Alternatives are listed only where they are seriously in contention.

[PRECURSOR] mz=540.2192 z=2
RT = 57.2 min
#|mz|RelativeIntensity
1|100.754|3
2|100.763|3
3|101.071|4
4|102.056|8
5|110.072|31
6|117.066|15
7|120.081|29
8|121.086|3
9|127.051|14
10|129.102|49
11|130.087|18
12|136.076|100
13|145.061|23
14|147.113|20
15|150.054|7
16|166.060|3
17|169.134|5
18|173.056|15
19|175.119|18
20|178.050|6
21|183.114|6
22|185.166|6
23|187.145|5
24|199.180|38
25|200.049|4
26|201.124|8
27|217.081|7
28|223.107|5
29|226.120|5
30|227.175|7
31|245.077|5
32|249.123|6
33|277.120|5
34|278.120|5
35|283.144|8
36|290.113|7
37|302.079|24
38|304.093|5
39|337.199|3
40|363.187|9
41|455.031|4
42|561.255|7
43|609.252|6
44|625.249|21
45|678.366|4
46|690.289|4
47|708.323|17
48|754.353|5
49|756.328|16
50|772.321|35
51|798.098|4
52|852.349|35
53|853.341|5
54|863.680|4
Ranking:
  GSYFDM[+15.9949]SEK | secure
Modified residues: oxidation on M6
Formula: C46H66N10O18S
Intensity explained: 54%
Observed mass: 1078.424 Da
Fragment annotation:
102.056: Imm-E
117.066: a2
120.081: Imm-F
121.086: Imm-F M+1
127.051: b2-H2O
129.102: y1-H2O
130.087: y1-NH3
136.076: Imm-Y
145.061: b2
147.113: y1
217.081: int. SE
290.113: b3-H2O
363.187: y3
561.255: y5-CH4SO
625.249: y5
708.323: y6-CH4SO
772.321: y6

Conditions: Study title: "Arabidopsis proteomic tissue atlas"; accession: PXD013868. Derived from Arabidopsis thaliana. Atlas of the proteome and phosphoproteome of 30 tissues of Arabidopsis thaliana Col-0, with protein complex profiling by size-exclusion chromatography in leaf, flower and root, and a seed protein chase experiment with cycloheximide or MG132 over 8 to 24 h. Each sample was deeply fractionated offline, so runs are fractions of samples. Sample conditions: strain: Columbia-0; genotype: wild type. The peptides result from digestion with trypsin. MS2 spectra: HCD, acquired on Q Exactive HF.